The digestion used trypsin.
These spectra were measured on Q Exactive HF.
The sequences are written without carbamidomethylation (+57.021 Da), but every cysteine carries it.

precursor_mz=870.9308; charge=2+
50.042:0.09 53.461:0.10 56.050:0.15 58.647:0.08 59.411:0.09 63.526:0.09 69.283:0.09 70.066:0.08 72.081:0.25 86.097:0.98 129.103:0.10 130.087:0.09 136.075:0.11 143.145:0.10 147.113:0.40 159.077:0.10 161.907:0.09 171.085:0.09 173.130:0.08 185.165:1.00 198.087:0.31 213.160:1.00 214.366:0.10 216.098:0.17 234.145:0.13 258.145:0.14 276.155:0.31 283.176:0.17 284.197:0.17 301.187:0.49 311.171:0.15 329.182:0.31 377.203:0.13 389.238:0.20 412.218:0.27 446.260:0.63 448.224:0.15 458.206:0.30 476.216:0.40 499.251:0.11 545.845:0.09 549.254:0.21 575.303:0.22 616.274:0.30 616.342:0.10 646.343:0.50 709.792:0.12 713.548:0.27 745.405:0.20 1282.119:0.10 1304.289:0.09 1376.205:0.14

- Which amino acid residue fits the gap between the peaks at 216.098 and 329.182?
  The spacing comes out at 113.084. That corresponds to leucine or isoleucine (L/I), residue mass 113.084.

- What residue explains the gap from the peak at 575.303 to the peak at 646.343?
  The separation is 71.040, consistent with alanine (A) at residue mass 71.037.

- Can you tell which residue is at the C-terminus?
  K, that is, lysine.

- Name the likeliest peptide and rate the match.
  {"GTGLM(ox)SATNFVAEGLEK": "99%"}

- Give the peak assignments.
    72.081 imm V
  86.097 imm L/I
  129.103 y(1)-H2O
  130.087 y(1)-NH3
  147.113 y(1)
  159.077 b(2)
  198.087 b(3)-H2O
  216.098 b(3)
  258.145 y(2)-H2O
  276.155 y(2)
  301.187 a(4)
  311.171 b(4)-H2O
  329.182 b(4)
  389.238 y(3)
  412.218 b(5)-CH4SO
  446.260 y(4)
  448.224 a(5)
  458.206 b(5)-H2O
  476.216 b(5)
  499.251 b(6)-CH4SO
  575.303 y(5)
  616.274 b(7)-H2O
  646.343 y(6)
  745.405 y(7)

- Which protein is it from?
  Fatty acid synthase subunit alpha, fungi type (CNAG_02100, J9VSX5), residues 444 to 460.

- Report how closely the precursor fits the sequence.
  That is an error of +4.0 ppm, since the calculated m/z is 870.9273.